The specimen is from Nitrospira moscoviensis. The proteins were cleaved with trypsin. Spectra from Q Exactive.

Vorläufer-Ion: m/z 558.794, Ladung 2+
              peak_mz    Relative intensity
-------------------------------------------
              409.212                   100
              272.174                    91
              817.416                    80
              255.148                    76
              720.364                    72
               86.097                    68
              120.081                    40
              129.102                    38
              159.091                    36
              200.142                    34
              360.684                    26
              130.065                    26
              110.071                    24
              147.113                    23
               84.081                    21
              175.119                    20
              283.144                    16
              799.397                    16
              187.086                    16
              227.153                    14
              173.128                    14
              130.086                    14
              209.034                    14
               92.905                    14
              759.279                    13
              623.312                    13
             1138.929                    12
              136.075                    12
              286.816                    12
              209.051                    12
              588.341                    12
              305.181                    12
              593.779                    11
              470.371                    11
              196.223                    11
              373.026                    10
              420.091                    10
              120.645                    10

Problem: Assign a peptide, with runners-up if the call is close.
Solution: WLPPNGFTGK, 0.99

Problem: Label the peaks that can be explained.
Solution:
84.081  immonium K-17
86.097  immonium L/I
120.081  immonium F
129.102  y1-18
130.086  y1-17
147.113  y1
159.091  immonium W
272.174  a2
305.181  y3
360.684  y7^2+
409.212  y8^2+
623.312  y6
720.364  y7
817.416  y8